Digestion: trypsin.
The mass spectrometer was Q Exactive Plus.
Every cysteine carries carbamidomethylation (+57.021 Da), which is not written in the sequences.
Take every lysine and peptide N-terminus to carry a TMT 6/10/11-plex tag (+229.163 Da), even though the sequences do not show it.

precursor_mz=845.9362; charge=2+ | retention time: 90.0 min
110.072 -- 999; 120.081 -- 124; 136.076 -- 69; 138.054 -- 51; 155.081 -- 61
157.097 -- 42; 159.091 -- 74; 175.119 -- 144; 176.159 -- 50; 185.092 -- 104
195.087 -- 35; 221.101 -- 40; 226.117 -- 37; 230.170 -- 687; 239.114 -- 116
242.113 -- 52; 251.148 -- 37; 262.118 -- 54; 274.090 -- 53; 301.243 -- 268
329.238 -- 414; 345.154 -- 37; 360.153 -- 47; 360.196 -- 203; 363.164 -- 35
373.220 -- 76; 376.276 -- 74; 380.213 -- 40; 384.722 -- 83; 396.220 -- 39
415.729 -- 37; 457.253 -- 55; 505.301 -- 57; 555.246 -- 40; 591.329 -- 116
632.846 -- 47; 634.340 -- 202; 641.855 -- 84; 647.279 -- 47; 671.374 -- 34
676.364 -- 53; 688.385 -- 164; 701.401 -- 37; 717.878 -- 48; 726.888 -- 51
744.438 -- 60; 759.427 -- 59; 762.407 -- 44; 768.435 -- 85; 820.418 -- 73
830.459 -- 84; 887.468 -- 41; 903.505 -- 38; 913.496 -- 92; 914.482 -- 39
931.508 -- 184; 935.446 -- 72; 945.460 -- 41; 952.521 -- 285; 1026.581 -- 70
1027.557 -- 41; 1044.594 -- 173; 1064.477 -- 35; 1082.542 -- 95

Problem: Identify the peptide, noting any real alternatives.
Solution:
1) VPFDAATLHTSTAM (confident, 99%)

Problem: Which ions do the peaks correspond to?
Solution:
y(6)	647.279
b(1)	329.238
b(4)	688.385
b(5)	759.427
b(6)	830.459
b(7)	931.508
b(8)	1044.594
b(9)++	591.329
b(10)++	641.855
b(7)-H2O	913.496
b(8)-H2O	1026.581
b(10)-H2O++	632.846
b(11)-H2O++	676.364
b(12)-H2O++	726.888
b(13)-H2O++	762.407
a(1)	301.243
int. HT-H2O	221.101
int. HT	239.114
int. LH	251.148
int. PFD	360.153
Imm-H	110.072
Imm-F	120.081
cleaved tag	230.170